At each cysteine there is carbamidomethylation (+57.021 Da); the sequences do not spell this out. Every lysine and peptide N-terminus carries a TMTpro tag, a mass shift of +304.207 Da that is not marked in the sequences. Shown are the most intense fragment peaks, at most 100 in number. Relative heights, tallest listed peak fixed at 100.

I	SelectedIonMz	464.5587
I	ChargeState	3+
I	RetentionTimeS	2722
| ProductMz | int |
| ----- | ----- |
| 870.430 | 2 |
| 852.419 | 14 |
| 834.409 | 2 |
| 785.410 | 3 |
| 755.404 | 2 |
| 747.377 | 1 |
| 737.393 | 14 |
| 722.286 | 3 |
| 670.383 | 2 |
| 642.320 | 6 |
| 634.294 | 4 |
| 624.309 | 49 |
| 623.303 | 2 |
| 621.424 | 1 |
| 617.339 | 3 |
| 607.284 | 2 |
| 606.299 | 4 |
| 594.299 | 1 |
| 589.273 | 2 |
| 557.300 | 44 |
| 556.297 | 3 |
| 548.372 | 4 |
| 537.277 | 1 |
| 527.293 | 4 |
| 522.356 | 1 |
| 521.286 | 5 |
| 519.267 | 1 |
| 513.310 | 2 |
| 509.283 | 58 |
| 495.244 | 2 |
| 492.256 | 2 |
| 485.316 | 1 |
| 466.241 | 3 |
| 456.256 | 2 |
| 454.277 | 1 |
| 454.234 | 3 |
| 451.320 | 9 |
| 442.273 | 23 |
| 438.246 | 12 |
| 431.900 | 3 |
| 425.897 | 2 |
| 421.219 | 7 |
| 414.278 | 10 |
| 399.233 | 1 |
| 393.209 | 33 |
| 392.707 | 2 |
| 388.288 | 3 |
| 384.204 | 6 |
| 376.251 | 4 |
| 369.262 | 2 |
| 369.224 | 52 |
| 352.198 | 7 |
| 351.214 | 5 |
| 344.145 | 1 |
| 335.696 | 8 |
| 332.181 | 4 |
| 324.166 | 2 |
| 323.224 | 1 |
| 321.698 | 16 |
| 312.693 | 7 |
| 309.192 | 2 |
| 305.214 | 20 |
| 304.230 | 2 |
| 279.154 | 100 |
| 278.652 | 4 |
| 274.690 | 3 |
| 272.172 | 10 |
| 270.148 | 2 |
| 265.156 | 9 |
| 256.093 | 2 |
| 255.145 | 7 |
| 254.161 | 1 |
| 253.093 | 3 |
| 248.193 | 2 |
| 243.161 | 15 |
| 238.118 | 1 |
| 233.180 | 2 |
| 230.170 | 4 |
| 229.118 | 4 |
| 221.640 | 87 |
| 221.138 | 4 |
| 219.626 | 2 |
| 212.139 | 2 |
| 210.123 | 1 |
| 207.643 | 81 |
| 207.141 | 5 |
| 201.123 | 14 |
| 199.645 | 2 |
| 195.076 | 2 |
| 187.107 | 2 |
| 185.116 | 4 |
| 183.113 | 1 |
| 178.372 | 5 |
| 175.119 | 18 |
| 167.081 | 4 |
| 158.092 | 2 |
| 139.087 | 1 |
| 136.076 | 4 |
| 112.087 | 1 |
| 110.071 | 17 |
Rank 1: HDLDAS[+79.9663]PPR (very strong, 99%)
Monoisotopic mass: 1390.6567 Da
Precursor error: -1.7 ppm
Share of listed intensity explained: 69%
Cleavages seen: 7 of 8
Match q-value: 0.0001
Source protein: BUD13 homolog (Bud13, Q8R149)
Residues: 233-241
Protein's organism: Mus musculus
Measured neutral mass: 1390.654 Da
Order not fixed by the main ion series: A5-S6
Peak annotations: 110.071 imm(H) | 112.087 imm(R-NH3) | 158.092 y1-NH3 | 175.119 y1 | 185.116 y3++ | 201.123 internal DL-CO | 219.626 y4-H3PO4++ | 221.640 b1++ | 229.118 internal DL | 254.161 y2-H2O | 255.145 y2-NH3 | 270.148 b2-H2O++ | 272.172 y2 | 279.154 b2++ | 305.214 intact tag | 335.696 b3++ | 344.145 internal DLD | 351.214 y3-H2O | 352.198 y3-NH3 | 369.224 y3 | 384.204 b4-H2O++ | 393.209 b4++ | 414.278 a1 | 431.900 precursor-H3PO4+++ | 438.246 y4-H3PO4 | 442.273 b1 | 509.283 y5-H3PO4 | 557.300 b2 | 624.309 y6-H3PO4 | 670.383 b3 | 722.286 y6 | 737.393 y7-H3PO4 | 785.410 b4 | 852.419 y8-H3PO4

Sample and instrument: Species: Mus musculus. The peptides result from digestion with trypsin. Instrument = Orbitrap Fusion Lumos; fragmentation = HCD.